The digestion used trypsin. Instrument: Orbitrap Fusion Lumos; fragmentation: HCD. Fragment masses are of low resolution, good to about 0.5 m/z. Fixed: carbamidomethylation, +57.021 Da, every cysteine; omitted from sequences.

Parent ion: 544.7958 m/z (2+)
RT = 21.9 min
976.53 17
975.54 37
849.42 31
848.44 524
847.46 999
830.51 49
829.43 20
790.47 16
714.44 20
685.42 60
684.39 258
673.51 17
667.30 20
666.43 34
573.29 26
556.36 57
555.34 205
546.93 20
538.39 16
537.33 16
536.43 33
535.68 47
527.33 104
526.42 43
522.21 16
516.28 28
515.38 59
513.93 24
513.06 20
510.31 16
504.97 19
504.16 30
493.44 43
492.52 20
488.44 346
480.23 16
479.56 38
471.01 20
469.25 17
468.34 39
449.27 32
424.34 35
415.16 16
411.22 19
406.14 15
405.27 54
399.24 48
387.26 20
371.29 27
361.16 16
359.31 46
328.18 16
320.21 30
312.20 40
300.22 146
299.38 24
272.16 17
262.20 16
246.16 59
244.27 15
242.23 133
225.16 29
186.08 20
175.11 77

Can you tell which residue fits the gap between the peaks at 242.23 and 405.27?
The step is 163.04; tyrosine (Y) has residue mass 163.06 and matches it.

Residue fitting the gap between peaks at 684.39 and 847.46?
Here the gap is 163.07, a match for tyrosine (Y) with its residue mass of 163.06.

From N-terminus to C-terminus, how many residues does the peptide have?
It has 9 residues.

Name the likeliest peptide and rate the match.
LKYESGVHR - very high

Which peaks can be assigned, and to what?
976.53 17 [y8+ isotope]
975.54 37 [y8+]
849.42 31 [?]
848.44 524 [y7+ isotope]
847.46 999 [y7+]
830.51 49 [y7-NH3+]
829.43 20 [?]
790.47 16 [?]
714.44 20 [?]
685.42 60 [y6+ isotope]
684.39 258 [y6+]
673.51 17 [?]
667.30 20 [y6-H2O+ isotope]
666.43 34 [y6-H2O+]
573.29 26 [?]
556.36 57 [y5+ isotope]
555.34 205 [y5+]
546.93 20 [?]
538.39 16 [?]
537.33 16 [?]
536.43 33 [?]
535.68 47 [?]
527.33 104 [?]
526.42 43 [?]
522.21 16 [?]
516.28 28 [?]
515.38 59 [?]
513.93 24 [?]
513.06 20 [?]
510.31 16 [?]
504.97 19 [?]
504.16 30 [?]
493.44 43 [?]
492.52 20 [?]
488.44 346 [y8++]
480.23 16 [?]
479.56 38 [?]
471.01 20 [?]
469.25 17 [y4+ isotope]
468.34 39 [y4+]
449.27 32 [?]
424.34 35 [y7++]
415.16 16 [?]
411.22 19 [?]
406.14 15 [b3+ isotope]
405.27 54 [b3+]
399.24 48 [?]
387.26 20 [b3-H2O+]
371.29 27 [?]
361.16 16 [?]
359.31 46 [?]
328.18 16 [?]
320.21 30 [?]
312.20 40 [y2+]
300.22 146 [?]
299.38 24 [?]
272.16 17 [?]
262.20 16 [?]
246.16 59 [?]
244.27 15 [?]
242.23 133 [b2+]
225.16 29 [b2-NH3+]
186.08 20 [?]
175.11 77 [y1+]

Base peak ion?
The ion y7+ accounts for m/z 847.46: the last 7 residues (YESGVHR), charge 1+.

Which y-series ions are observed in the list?
y1, y2, y4, y5, y6, y7 and y8.

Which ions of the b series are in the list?
b2 and b3.